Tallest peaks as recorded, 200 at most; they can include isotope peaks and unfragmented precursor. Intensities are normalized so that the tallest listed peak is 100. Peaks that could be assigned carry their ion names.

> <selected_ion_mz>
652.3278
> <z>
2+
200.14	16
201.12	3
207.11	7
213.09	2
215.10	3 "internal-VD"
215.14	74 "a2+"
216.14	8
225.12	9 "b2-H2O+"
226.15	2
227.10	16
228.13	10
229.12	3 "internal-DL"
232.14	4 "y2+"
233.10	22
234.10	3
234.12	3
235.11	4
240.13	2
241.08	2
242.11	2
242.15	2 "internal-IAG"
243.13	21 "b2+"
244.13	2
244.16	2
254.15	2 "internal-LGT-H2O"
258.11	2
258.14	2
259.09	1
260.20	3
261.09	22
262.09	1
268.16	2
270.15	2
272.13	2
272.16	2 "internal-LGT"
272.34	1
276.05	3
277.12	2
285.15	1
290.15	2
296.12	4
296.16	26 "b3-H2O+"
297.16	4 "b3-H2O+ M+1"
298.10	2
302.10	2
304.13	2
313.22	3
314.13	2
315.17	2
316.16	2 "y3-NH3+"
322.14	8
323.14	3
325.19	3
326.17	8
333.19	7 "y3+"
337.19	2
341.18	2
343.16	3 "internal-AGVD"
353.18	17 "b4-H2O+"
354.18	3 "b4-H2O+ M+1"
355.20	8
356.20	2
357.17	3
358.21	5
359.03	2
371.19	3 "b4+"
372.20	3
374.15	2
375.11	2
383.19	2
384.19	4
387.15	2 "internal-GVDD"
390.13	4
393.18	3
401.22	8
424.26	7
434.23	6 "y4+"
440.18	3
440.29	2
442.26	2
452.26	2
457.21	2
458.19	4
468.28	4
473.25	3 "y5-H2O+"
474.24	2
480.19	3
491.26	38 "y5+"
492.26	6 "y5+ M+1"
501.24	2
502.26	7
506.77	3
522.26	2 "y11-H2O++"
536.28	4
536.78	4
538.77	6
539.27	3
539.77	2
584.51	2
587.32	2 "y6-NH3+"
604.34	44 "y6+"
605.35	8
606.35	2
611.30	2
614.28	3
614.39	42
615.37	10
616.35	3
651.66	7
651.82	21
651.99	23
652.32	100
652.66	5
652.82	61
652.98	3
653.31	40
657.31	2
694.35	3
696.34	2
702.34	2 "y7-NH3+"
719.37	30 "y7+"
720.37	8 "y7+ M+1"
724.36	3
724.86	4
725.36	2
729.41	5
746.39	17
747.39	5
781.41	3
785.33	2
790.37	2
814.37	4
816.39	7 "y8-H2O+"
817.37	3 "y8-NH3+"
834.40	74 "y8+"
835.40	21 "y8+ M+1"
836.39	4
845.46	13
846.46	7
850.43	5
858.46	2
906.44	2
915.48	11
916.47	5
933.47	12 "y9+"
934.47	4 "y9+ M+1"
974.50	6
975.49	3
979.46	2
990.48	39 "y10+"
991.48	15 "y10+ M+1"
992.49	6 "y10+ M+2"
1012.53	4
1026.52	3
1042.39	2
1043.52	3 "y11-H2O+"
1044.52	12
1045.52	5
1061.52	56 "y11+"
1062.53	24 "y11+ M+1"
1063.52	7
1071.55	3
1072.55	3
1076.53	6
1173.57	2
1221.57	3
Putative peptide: EIAGVDDLGTTGR
Conf.: 99%
Theoretical neutral mass: 1302.6416 Da
Error: -0.4 ppm
Share of listed intensity explained: 43%
Backbone bonds with an ion: 10 of 12
From protein: NADH-ubiquinone oxidoreductase 75 kDa subunit, mitochondrial (Ndufs1, Q66HF1)
Location: 188-200
Observed mass: 1302.641 Da
Termini: one end was not made by the enzyme

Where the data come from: The specimen is from Rattus norvegicus. The enzyme used for digestion was trypsin. Recorded on Q Exactive HF-X.